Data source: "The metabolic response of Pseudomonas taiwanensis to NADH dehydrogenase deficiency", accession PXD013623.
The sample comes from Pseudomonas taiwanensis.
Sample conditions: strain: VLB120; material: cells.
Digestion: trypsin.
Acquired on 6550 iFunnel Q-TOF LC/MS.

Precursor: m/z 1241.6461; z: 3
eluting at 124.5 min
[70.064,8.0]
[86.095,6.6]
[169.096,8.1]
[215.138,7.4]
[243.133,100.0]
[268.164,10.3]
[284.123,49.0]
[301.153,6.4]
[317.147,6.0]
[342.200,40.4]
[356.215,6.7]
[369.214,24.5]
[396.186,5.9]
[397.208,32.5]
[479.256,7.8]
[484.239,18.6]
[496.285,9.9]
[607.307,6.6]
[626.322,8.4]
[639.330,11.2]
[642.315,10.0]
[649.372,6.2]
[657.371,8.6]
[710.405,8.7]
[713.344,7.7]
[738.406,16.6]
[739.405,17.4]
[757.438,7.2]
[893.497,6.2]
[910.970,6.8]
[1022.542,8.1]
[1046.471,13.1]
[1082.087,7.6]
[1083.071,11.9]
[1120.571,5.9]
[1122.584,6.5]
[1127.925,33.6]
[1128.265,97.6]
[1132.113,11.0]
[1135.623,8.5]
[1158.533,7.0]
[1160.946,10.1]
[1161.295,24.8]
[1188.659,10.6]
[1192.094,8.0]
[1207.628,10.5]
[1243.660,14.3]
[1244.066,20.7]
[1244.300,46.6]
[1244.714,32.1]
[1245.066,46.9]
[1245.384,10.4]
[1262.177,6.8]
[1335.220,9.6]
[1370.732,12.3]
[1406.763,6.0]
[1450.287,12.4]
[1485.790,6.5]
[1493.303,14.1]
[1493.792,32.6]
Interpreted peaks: 657.371 y6 | 893.497 y8 | 1022.542 y9 | 1135.623 y10 | 910.970 y17 2+ | 1082.087 y21 2+ | 1335.220 y25 2+ | 1370.732 y26 2+ | 1493.303 y29 2+ | 1127.925 y33 3+ | 1160.946 y34 3+ | 243.133 b2 | 342.200 b3 | 738.406 b7 | 739.405 y7-NH3 | 1122.584 y22-H2O 2+ | 607.307 b6-H2O | 215.138 a2 | 710.405 a7 | 268.164 internal VPA | 284.123 internal PAD | 317.147 internal SSAA | 397.208 internal EVPA | 484.239 internal PADIS | 70.064 imm P | 86.095 imm L/I | 1128.265 y33 3+ isotope | 1493.792 y29 2+ isotope
Candidate peptides:
1. IEVPADISSAAFFLVAASIAEGSELVLEHVGINPTR - 90%
Precursor error: -10.8 ppm
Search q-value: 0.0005
Taxon: Pseudomonas taiwanensis
Measured neutral mass: 3721.916 Da
Residues whose order the peaks leave open: I1-E2, P4-I7, S8-A10, F12-V15, A16-I19, A20-V26, H29-V30, G31-R36